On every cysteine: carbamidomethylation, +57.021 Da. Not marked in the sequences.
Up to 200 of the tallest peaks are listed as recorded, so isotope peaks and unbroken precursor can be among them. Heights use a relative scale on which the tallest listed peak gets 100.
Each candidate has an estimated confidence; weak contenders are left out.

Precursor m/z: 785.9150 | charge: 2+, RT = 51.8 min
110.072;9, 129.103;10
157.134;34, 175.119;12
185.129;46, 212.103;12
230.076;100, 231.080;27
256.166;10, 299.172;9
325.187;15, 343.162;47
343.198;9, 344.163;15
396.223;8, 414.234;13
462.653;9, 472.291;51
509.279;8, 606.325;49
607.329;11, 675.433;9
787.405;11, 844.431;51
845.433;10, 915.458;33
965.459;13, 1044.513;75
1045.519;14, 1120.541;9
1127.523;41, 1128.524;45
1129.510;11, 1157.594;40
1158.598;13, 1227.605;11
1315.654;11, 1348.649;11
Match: AIASAIEAGWEPLSR (very high, 99%)
Modified residues: none
Theoretical neutral mass: 1569.8151 Da
Error: +0.2 ppm
Share of listed intensity explained: 45%
Cleavages seen: 8 of 14
Protein: Uncharacterized protein (CCNA_00923, A0A0H3C4Y4)
Taxon: Caulobacter vibrioides
Precursor neutral mass: 1569.815 Da
Peak annotations:
a2: 157.134
y1: 175.119
b2: 185.129
b3: 256.166
b4-H2O: 325.187
b4: 343.198
b5-H2O: 396.223
b5: 414.234
y4: 472.291
y7: 844.431
y7 13C: 845.433
y9: 1044.513
y9 13C: 1045.519
y10: 1157.594
y10 13C: 1158.598
y12: 1315.654

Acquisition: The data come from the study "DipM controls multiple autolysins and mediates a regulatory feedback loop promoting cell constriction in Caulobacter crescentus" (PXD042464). The sample derives from Caulobacter vibrioides. Recorded for this sample: strain: NA1000 derivative; material: cells; extract: anti-FLAG co-immunoprecipitation after formaldehyde crosslinking. The enzyme used for digestion was trypsin. Spectra were acquired by HCD fragmentation; the instrument was Q Exactive Plus.